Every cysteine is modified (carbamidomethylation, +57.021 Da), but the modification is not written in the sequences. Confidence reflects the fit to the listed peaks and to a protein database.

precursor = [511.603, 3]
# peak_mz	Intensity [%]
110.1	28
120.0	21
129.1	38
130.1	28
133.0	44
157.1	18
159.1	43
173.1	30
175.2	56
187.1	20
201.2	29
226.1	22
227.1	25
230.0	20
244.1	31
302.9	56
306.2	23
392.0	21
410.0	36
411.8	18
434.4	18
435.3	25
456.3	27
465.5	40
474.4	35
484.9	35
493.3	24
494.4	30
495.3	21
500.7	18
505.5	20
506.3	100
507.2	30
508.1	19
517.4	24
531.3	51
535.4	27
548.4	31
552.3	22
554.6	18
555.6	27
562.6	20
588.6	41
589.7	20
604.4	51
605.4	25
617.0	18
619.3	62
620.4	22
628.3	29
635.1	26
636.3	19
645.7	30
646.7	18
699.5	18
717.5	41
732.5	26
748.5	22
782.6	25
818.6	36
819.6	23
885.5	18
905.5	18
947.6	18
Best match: DQNDLETLSTLKR
Confidence: very high, 99%
Modified residues: none | Molecular formula: C63H109N19O25 | Monoisotopic mass: 1531.7842 Da | Bond coverage: 9 of 12 | Precursor neutral mass: 1531.787 Da | Order not fixed by the main ion series: D1-Q2, T10-K12
Labelled peaks: 175.2 y1, 226.1 b2-H2O, 227.1 b2-NH3, 244.1 b2, 302.9 y5^2, 410.0 y7^2, 465.5 b8^2, 474.4 y8^2, 517.4 y4, 531.3 y9^2, 588.6 y10^2, 604.4 y5, 605.4 y5 isotope, 645.7 y11^2, 699.5 y6-H2O, 717.5 y6, 818.6 y7, 819.6 y7 isotope, 947.6 y8

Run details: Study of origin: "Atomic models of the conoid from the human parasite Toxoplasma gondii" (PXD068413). Sample source (organism): Toxoplasma gondii. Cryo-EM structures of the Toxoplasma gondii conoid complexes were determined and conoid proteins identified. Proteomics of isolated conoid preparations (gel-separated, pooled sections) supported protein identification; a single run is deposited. Protease used: trypsin. The mass spectrometer was Orbitrap Eclipse. Expect fragment mass errors of up to 0.5 m/z.